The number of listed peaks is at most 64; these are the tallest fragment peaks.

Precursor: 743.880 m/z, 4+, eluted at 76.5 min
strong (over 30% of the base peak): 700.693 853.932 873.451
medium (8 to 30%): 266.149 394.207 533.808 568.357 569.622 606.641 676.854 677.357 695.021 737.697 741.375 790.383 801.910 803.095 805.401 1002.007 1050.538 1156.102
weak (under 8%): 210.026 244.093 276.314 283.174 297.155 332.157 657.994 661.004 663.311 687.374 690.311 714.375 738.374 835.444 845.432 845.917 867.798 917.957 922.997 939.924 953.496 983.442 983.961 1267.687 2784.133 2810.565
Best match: GEGAGPPPPLPPAQPGAEGGGDRGLGDRPAPK
Estimated confidence: very high, 99%
Monoisotopic mass: 2971.4900 Da; Bonds covered: 16 of 31; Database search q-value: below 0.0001; Residues the ladder does not order: G1-G3, A4-G5, G16-A17, G19-D22, R23-D27, R28-K32
Assignments:
* 244.09 = b3
* 266.15 = internal-PPA
* 297.16 = internal-PAQ
* 394.21 = internal-PPAQ
* 533.81 = y10^2+
* 568.36 = y5
* 569.62 = y18^3+
* 663.31 = b8
* 676.85 = y14^2+
* 677.36 = y14^2+ M+1
* 700.69 = y22^3+
* 738.37 = y23^3+
* 741.38 = y15^2+
* 803.10 = y25^3+
* 805.40 = y17^2+
* 835.44 = y26^3+
* 845.43 = y18-NH3^2+
* 853.93 = y18^2+
* 867.80 = y27^3+
* 873.45 = b10
* 917.96 = y19^2+
* 953.50 = y20^2+
* 1002.01 = y21^2+
* 1050.54 = y22^2+

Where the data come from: Organisms in this study: Homo sapiens and Mus musculus. Protease used: trypsin. Which instrument? Q Exactive.